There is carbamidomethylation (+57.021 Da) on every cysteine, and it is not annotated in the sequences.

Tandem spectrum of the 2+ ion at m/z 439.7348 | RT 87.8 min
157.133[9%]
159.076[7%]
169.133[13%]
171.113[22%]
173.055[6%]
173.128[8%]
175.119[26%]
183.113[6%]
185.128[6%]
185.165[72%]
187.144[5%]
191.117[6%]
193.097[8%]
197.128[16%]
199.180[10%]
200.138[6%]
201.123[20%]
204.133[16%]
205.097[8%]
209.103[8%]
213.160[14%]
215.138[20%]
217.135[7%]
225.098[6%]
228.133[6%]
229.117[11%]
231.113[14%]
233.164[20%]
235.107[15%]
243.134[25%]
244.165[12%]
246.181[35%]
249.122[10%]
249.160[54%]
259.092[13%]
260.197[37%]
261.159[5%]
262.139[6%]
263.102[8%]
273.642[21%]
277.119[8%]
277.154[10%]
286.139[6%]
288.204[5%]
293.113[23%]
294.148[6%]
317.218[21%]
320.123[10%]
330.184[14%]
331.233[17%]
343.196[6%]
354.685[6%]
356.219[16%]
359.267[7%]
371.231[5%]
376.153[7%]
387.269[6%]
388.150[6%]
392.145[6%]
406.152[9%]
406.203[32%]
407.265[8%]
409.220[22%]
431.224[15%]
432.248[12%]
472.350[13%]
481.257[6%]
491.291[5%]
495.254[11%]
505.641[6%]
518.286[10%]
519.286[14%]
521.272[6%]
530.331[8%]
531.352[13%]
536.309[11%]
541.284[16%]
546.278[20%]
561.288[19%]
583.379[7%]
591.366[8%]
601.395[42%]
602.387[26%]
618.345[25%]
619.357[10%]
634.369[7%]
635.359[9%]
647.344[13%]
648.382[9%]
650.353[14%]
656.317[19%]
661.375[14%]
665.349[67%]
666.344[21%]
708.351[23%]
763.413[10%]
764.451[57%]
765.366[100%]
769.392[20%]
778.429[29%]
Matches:
1) IGFEDLGK | probable, 90%
Mods: none; Matched intensity: 15%; Cleavages seen: 6 of 7; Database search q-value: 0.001; Source protein: DNA-directed RNA polymerase subunit beta' (rpoC, O67763); Taxon: Aquifex aeolicus
Peaks accounted for: 765.366: y7, 708.351: y6, 171.113: b2, 317.218: y3, 561.288: y5, 204.133: y2, 431.224: parent-NH3++, 432.248: y4, 354.685: y6++

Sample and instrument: The sample was sourced from Aquifex aeolicus. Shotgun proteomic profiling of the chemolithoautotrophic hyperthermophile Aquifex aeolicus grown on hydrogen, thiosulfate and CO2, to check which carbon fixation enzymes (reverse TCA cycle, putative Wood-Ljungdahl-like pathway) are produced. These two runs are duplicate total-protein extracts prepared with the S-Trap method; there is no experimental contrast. Recorded for this sample: strain: VF5; material: cells; medium: SME mineral medium with thiosulfate under H2/CO2; time: late exponential phase; extract: total protein extract (5% SDS), S-Trap digestion. The protease used was trypsin. Run on Q Exactive, fragmented with HCD.